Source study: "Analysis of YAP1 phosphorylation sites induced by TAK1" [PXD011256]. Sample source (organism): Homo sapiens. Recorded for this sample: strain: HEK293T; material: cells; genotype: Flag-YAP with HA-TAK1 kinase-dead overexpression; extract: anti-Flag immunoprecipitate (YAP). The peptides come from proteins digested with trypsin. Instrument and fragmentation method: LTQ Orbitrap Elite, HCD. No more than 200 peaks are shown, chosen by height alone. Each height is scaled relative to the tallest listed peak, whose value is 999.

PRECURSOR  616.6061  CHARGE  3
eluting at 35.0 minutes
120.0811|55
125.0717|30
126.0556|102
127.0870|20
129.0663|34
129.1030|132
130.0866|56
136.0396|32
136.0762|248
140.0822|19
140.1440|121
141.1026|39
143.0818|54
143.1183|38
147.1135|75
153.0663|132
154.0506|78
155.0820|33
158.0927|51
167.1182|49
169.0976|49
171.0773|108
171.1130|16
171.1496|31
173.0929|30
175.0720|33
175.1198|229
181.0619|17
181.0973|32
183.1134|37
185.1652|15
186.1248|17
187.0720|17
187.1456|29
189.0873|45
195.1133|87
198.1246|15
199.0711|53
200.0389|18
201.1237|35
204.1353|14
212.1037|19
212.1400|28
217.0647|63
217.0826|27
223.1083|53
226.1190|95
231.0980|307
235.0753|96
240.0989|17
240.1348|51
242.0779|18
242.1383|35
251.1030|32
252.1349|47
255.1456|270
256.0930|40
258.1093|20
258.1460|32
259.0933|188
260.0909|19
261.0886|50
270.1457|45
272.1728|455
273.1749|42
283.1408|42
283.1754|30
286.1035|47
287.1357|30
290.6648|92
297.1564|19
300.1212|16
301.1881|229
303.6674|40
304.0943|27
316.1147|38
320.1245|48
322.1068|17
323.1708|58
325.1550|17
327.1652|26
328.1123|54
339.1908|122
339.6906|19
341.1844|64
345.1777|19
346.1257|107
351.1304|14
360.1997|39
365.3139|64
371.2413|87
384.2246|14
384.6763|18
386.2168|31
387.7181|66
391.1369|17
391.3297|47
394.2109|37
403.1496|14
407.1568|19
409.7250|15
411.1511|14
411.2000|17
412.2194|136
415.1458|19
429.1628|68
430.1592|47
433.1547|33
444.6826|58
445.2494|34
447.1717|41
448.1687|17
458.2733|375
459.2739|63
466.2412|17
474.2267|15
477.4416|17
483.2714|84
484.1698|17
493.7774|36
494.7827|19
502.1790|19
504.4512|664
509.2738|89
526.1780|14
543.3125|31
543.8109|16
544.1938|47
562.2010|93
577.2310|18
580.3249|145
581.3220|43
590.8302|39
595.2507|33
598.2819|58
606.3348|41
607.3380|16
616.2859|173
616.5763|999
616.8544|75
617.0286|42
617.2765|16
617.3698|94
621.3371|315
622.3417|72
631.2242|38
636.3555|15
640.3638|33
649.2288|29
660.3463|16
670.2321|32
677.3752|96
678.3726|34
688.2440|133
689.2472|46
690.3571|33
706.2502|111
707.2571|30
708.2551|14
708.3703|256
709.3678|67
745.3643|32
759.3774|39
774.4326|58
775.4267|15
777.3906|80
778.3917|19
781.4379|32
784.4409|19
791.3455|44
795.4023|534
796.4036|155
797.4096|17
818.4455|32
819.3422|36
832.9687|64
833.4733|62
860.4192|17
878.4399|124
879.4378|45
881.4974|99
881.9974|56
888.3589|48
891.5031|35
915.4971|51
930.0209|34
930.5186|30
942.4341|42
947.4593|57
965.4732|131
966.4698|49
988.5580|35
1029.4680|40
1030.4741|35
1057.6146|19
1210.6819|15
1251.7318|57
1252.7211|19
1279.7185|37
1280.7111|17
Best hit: no reliable match